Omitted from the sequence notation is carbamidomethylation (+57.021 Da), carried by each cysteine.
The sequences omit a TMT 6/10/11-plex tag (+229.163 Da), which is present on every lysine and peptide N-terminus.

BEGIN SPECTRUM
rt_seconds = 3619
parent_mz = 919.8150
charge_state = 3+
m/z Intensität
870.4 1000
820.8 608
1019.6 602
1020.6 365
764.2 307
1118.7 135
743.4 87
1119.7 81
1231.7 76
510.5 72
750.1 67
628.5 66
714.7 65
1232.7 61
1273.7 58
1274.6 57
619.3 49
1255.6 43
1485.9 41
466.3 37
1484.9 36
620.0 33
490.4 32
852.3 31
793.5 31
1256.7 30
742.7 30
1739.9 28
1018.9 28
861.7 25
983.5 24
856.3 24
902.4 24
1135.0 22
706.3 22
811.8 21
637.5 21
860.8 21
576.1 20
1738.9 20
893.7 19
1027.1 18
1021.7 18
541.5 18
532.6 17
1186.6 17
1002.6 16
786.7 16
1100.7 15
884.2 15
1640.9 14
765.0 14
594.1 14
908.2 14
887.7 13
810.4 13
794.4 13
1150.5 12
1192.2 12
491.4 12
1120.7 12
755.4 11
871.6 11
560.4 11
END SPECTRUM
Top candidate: NDHLTSTTSSPGVIVPESSENK
P(correct): 99%
Other possibilities: none close
Formula: C111[13C]8H195N29[15N]2O43
Precursor error: -0.1 ppm
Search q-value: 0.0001
Protein's organism: Homo sapiens
Explained peaks: 490.4 y_2, 491.4 y_2+i, 510.5 y_7^2, 619.3 y_3, 637.5 b_10^2, 714.7 b_12^2, 743.4 y_12^2, 764.2 b_13^2, 820.8 b_14^2, 870.4 b_15^2, 1019.6 y_7, 1020.6 y_7+i, 1118.7 y_8, 1119.7 y_8+i, 1186.6 b_9, 1231.7 y_9, 1232.7 y_9+i, 1255.6 b_10-18, 1273.7 b_10, 1274.6 b_10+i, 1484.9 y_12, 1485.9 y_12+i, 1738.9 b_15

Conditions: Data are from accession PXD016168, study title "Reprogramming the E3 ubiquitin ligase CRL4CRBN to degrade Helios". Material from Homo sapiens was analysed. Sample details: run type: fraction series; strain: Jurkat; material: cells; health: T-cell acute lymphoblastic leukemia cell line; time: 4 hours; tmt channels: vehicle (DMSO) x3, ALV1 1 µM, ALV2 1 µM; fraction: 10. The proteins had been digested by trypsin. The mass spectrometer used was Orbitrap Fusion Lumos, with CID as the fragmentation method. Fragment m/z values are accurate only to about 0.5.